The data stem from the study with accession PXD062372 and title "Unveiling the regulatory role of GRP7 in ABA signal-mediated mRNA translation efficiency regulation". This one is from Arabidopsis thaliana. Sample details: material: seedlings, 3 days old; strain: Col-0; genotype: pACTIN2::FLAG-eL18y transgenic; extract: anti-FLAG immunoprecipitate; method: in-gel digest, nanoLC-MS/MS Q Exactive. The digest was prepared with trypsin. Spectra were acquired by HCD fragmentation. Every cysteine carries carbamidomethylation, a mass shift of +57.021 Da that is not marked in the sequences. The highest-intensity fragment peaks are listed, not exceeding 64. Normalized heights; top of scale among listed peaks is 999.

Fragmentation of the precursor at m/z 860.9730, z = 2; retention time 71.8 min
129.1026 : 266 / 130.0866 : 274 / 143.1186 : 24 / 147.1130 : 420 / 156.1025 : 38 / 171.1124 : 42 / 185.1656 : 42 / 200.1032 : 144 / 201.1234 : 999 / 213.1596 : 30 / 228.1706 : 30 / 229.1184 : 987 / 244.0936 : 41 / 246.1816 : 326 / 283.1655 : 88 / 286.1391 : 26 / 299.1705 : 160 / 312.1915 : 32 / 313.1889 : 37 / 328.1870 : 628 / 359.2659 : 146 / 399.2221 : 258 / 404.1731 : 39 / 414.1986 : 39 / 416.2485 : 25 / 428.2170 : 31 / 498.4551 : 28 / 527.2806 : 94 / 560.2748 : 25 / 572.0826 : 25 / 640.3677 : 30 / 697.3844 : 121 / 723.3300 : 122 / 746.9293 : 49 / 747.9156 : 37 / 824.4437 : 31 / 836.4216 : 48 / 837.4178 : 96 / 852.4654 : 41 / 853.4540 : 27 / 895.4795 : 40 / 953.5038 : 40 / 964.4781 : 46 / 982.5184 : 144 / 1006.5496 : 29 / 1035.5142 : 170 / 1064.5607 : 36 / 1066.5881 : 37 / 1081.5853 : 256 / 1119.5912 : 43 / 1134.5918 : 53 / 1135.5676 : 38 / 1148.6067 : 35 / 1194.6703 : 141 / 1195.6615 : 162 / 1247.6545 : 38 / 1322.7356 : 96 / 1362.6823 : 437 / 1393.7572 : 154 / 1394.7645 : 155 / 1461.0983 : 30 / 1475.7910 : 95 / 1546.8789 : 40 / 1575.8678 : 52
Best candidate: no confident match